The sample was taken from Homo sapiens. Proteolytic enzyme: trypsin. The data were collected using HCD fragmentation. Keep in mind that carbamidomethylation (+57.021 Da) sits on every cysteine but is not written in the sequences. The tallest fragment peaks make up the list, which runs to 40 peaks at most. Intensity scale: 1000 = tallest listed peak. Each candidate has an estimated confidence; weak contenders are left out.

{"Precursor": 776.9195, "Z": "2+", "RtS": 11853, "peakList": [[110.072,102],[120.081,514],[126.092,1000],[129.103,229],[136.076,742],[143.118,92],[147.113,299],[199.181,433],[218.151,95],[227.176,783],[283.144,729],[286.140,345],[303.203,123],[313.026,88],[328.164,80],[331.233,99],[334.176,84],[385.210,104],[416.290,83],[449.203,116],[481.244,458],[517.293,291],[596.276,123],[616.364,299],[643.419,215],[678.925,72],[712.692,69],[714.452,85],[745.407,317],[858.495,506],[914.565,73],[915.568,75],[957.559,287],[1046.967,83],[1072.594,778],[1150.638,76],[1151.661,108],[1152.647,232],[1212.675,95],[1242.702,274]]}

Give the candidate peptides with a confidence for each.
[+42.0106]-FYKDVLEVGELAK
Probability correct: 85%
Not ruled out: FYK[+42.0106]DVLEVGELAK (15%)
Too few site-determining ions to place the modification firmly.

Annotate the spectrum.
120.081 (F immonium); 129.103 (y1-H2O); 136.076 (Y immonium); 147.113 (y1); 218.151 (y2); 286.140 (int EVG); 331.233 (y3); 481.244 (b3); 517.293 (y5); 596.276 (b4); 616.364 (y6); 745.407 (y7); 858.495 (y8); 957.559 (y9); 1072.594 (y10)

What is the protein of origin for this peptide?
N-alpha-acetyltransferase 50 (NAA50, Q9GZZ1), residues 35 to 47.